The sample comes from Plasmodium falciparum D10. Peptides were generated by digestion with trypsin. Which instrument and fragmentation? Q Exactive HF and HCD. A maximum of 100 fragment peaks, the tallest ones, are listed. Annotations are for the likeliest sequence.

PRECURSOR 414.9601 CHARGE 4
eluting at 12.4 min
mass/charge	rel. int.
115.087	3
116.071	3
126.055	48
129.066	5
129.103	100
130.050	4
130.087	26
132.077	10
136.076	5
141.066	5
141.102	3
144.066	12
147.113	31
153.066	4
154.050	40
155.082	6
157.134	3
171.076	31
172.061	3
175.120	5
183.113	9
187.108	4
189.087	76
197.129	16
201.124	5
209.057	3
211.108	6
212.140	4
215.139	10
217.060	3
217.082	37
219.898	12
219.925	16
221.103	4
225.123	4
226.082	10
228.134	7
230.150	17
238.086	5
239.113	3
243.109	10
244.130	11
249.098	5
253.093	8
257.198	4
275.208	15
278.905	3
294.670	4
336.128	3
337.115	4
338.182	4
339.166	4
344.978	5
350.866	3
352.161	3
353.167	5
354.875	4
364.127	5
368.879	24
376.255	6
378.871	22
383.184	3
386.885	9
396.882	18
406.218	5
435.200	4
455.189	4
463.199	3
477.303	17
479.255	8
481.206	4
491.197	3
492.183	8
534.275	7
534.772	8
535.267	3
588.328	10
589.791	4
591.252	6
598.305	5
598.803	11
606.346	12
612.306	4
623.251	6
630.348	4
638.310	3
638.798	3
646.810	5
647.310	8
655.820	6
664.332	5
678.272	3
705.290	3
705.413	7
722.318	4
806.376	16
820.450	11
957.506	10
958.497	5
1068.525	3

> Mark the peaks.
147.113,y1 +K
275.208,y2 +K
376.255,y3 +T
477.303,y4 +T
606.346,y5 +E
705.413,y6 +V
820.450,y7 +D
957.506,y8 +H
479.255,y8^2+
664.332,y11^2+ +NQQ
217.082,b2 +SE
129.103,y1-18
130.087,y1-17
257.198,y2-18
230.150,y4-18^2+
294.670,y5-18^2+
1068.525,y9-17
534.275,y9-18^2+
534.772,y9-17^2+
598.305,y10-18^2+
598.803,y10-17^2+
655.820,y11-17^2+
189.087,a2
352.161,int(HDV)
481.206,int(HDVE)

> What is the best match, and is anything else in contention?
#1 SELNQQHDVETTKK - 99%

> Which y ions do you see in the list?
y1, y2, y3, y4, y5, y6, y7, y8 and y11.

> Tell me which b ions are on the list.
b2.

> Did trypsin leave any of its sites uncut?
1, on the C-terminal side of K13.